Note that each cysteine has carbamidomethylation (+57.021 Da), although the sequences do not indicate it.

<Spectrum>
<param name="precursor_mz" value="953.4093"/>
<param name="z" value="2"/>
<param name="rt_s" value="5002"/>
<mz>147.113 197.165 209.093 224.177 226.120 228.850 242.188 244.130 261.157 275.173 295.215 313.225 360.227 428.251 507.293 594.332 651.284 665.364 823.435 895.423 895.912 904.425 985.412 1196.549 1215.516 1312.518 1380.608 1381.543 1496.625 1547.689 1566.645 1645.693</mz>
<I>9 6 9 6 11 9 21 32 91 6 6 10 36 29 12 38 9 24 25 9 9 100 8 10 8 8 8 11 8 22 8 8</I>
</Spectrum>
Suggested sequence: KLADS[+79.9663]DEEDSAASFVNK (firm, 99%)
Mods: phosphorylation on S5
Matched intensity: 88%
Backbone bonds with an ion: 11 of 16
From protein: SNU (Yeast Small NUclear ribonucleoprotein associated) homolog (snu-66, O01524)
Protein's organism: Caenorhabditis elegans
Precursor neutral mass: 1904.804 Da
Interpreted peaks: {"y1": 147.113, "b2-H2O": 224.177, "b2": 242.188, "y2-NH3": 244.130, "y2": 261.157, "b3-H2O": 295.215, "b3": 313.225, "y3": 360.227, "b4": 428.251, "y4": 507.293, "y5": 594.332, "b13-H3PO4^2": 651.284, "y6": 665.364, "y8": 823.435, "precursor-H3PO4^2": 904.425, "b9-H3PO4": 985.412, "y11": 1196.549, "b12": 1312.518, "y13-H3PO4": 1380.608, "b13-H2O": 1381.543, "b15-H3PO4": 1547.689, "y15-H3PO4": 1566.645, "b15": 1645.693}

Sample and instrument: Taxon: Caenorhabditis elegans. Conditions of this sample: material: whole animals, neuronal proteins labelled by TurboID; genotype: pan-neuronal pkc-1(A160E) gain of function; pan-neuronal TurboID; time: young adult; extract: streptavidin-enriched proteins, phosphopeptides. The protease used was trypsin. For these measurements the instrument was Q Exactive HF and fragmentation was done by HCD.